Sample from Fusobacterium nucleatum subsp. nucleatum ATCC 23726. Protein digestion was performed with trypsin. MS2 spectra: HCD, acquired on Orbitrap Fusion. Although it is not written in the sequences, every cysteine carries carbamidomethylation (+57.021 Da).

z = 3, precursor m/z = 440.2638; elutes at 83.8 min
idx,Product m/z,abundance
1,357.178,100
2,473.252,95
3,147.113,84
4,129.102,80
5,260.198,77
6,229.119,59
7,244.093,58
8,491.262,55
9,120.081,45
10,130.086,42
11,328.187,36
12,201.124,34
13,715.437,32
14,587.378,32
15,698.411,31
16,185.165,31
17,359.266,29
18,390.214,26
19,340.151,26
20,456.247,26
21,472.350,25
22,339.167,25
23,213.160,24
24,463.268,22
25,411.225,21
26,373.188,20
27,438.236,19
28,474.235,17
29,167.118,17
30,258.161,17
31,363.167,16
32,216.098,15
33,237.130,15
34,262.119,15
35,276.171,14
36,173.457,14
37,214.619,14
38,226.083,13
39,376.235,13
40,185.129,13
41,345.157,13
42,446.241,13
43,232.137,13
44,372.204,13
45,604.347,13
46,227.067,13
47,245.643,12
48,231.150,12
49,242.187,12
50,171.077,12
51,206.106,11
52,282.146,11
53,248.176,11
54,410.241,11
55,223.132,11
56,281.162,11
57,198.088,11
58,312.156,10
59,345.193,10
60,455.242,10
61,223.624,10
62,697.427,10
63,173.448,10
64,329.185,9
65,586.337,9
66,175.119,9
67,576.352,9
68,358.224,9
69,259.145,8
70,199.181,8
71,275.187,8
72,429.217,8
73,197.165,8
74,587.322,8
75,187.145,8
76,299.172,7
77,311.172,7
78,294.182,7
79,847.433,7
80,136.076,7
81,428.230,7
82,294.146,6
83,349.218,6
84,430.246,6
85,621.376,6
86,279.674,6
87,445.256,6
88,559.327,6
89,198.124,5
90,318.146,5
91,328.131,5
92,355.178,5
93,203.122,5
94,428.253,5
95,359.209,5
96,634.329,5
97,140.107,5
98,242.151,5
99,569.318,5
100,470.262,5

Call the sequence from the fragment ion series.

The uncharged mass of the precursor at m/z 440.2638 (3+) is 1317.770 Da.

y ions, from the C-terminus, starting at water plus a proton (19.018):
y1 147.113: +128.095 = K
y2 260.198: +113.085 = L/I
y3 359.266: +99.068 = V
y4 472.350: +113.084 = L/I
y5 587.378: +115.028 = D
y6 715.437: +128.059 = Q
From the end of the y ladder to the whole peptide (MH+): 603.34 = an open gap

b ladder as read from the N-terminus, with a proton (1.007) as the base:
b2 276.171: +275.164 = tentatively F + K, order unknown
b3 390.214: +114.043 = N
b4 491.262: +101.048 = T
b5 604.347: +113.085 = L/I
b7 847.433: +243.086 = tentatively D + Q, or E + N, or G + W, order unknown

What the steps support is <gap 275.164>NTLQDLVLK; they leave the rest open. Read L as L or I.

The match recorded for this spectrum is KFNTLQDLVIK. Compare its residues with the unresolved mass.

Gap 275.164 -> KF (275.163)
The whole peptide comes to 1317.766 Da, against 1317.770 measured.

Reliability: very high
Annotation:
mz,ion
120.081,immonium F
129.102,y1-H2O
130.086,y1-NH3
147.113,y1
185.165,internal LV-CO
198.088,internal NT-H2O
201.124,internal DL-CO
213.160,internal LV
216.098,internal NT
229.119,internal DL
237.130,b4-H2O 2+
242.151,internal LQ
242.187,y2-H2O
244.093,internal QD
248.176,a2
258.161,b2-H2O
259.145,b2-NH3
260.198,y2
262.119,internal FN
276.171,b2
311.172,internal NTL-H2O
328.187,internal DLV
329.185,internal NTL
345.157,internal FNT-H2O
349.218,y6-H2O 2+
357.178,internal LQD
358.224,y6 2+
359.266,y3
363.167,internal FNT
372.204,b3-H2O
373.188,b3-NH3
390.214,b3
456.247,internal QDLV
463.268,a4
470.262,internal LQDL
472.350,y4
473.252,b4-H2O
474.235,b4-NH3
491.262,b4
576.352,a5
586.337,b5-H2O
587.322,b5-NH3
587.378,y5
604.347,b5
697.427,y6-H2O
698.411,y6-NH3
715.437,y6
847.433,b7